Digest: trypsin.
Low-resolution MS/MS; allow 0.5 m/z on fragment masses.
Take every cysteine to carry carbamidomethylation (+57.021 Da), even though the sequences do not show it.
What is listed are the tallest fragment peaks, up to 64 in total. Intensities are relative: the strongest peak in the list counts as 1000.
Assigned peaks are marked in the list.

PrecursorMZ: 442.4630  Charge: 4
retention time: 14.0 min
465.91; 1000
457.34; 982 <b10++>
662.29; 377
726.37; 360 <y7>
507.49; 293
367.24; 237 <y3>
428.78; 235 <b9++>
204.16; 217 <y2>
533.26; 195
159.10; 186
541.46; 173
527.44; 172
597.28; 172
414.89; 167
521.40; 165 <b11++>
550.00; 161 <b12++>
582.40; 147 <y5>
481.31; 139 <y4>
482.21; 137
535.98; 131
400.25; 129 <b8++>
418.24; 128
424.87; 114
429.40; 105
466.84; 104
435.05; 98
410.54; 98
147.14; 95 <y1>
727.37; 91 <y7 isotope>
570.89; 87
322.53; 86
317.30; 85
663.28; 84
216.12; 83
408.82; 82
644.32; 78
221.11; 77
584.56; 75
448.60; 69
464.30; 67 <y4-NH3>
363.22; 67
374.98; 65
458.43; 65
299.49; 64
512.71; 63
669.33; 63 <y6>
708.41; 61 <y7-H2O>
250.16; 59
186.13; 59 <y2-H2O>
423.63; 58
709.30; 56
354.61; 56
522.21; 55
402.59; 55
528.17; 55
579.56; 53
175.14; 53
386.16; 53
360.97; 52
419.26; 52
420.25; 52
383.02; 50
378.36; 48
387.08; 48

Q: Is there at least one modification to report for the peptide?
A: Modifications to report: none.

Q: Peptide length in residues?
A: It contains 18 residues.

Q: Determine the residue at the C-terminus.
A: K, that is, lysine.

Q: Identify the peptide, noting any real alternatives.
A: NRGNRGSGGGQGSTNYGK (very strong, 99%)